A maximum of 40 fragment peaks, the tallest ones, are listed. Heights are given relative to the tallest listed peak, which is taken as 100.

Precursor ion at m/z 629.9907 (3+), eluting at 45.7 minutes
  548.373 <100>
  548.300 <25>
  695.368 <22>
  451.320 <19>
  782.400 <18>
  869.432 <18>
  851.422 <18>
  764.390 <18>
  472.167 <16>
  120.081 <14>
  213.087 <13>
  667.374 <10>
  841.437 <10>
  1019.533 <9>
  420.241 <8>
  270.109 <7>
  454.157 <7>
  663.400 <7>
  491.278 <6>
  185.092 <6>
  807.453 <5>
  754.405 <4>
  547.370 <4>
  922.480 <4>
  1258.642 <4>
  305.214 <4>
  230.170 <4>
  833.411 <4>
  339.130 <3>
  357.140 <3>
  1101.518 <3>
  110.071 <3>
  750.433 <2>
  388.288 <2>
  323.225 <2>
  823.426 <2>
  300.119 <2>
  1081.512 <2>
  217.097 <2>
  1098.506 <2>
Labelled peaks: {"451.320": "y1 +K(tmtpro)", "548.373": "y2 +P", "663.400": "y3 +D", "750.433": "y4 +S", "807.453": "y5 +G", "922.480": "y6 +D", "1019.533": "y7 +P", "420.241": "b1 +(tmtpro)-D", "491.278": "b2 +A", "548.300": "b3 +G", "695.368": "b4 +F", "782.400": "b5 +S", "869.432": "b6 +S", "1081.512": "b8 +PD", "764.390": "b5-H2O", "851.422": "b6-H2O", "667.374": "a4", "754.405": "a5", "841.437": "a6", "185.092": "int SP", "213.087": "int PD", "270.109": "int PDG", "300.119": "int SPD", "357.140": "int SPDG", "472.167": "int PDGSD", "120.081": "immonium F", "305.214": "cleaved tag"}
What it could be:
1. (tmtpro)-DAGFSSPDGSDPK(tmtpro) - 0.99
Mods: a TMTpro tag on the N-terminus and a TMTpro tag on K13; Elemental formula: C69[13C]14H128N16[15N]4O29; Monoisotopic mass: 1886.9507 Da; Matched intensity: 90%; Bonds covered: 12 of 12; Species: Rattus norvegicus; Neutral mass: 1886.950 Da; Residues the ladder does not order: none

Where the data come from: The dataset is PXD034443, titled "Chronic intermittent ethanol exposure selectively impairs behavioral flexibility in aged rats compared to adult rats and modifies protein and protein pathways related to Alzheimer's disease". This one is from Rattus norvegicus. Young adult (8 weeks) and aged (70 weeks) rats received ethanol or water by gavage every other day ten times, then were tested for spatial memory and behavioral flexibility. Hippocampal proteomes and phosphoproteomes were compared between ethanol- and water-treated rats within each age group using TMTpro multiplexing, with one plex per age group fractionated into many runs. Recorded for this sample: material: hippocampus; time: young adult (8 weeks old at start); tmt mix: ethanol gavage and water gavage rats; fraction: 16. The peptides come from proteins digested with trypsin. MS used: Q Exactive HF.